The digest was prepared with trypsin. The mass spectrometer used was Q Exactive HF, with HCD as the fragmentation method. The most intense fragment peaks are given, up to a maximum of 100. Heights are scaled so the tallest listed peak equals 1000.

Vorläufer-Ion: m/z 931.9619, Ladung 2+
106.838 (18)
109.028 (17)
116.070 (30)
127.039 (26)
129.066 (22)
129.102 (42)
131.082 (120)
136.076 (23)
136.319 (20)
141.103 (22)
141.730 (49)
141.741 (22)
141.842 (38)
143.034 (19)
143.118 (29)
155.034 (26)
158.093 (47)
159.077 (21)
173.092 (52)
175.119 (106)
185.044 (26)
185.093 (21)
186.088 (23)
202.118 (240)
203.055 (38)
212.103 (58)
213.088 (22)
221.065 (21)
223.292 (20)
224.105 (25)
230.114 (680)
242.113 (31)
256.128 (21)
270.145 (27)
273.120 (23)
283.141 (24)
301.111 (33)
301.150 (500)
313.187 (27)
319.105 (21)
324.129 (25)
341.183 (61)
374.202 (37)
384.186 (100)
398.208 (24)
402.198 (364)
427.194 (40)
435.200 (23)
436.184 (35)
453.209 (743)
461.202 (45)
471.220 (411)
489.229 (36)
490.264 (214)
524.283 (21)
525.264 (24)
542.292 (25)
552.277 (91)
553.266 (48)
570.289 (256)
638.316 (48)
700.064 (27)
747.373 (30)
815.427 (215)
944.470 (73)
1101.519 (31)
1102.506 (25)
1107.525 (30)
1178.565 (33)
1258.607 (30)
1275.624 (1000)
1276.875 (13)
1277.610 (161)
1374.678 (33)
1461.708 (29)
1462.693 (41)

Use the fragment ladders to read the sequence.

With m/z 931.9619 and charge 2+, the precursor has a neutral mass of 1861.909 Da.

y series | from C-terminus | start H2O + H+ (19.018):
y1 175.119: +156.101 = R
y? 490.264: +315.145 = a gap of unknown composition
y? 815.427: +325.163 = a gap of unknown composition
y? 944.470: +129.043 = E
y? 1107.525: +163.055 = Y
y? 1178.565: +71.040 = A
y? 1275.624: +97.059 = P
y? 1374.678: +99.054 = V
y? 1461.708: +87.030 = S
Last y ion to whole peptide (MH+): 401.21 = a gap of unknown composition

b-ion series, N-terminus onward, starting at 1.007 (a proton):
b1 159.077: +158.070 = T with the terminal +57.02
b2 230.114: +71.037 = A
b3 301.150: +71.036 = A
b4 402.198: +101.048 = T
b5 489.229: +87.031 = S

That gives [Carbamidomethyl]-TAATSVPAYE(325.163 Da)(315.145 Da)R; these steps do not settle the rest.

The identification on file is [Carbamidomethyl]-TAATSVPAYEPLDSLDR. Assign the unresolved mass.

- PLD: calculated 325.164, observed 325.163
- SLD: calculated 315.143, observed 315.145
Peptide mass: 1861.906 Da (calculated).

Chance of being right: 90%
Assigned peaks: a1 at 131.082; imm(Y) at 136.076; y1-NH3 at 158.093; b1 at 159.077; internal-AT at 173.092; y1 at 175.119; a2 at 202.118; b2-H2O at 212.103; b2 at 230.114; y2-NH3 at 273.120; b3-H2O at 283.141; b3 at 301.150; a4 at 374.202; b4-H2O at 384.186; b4 at 402.198; internal-PAYE at 461.202; b5-H2O at 471.220; b5 at 489.229; y4 at 490.264; b6-H2O at 570.289; y11++ at 638.316; y7 at 815.427; y8 at 944.470; y9 at 1107.525; y10 at 1178.565; y11 at 1275.624; y12 at 1374.678; y13 at 1461.708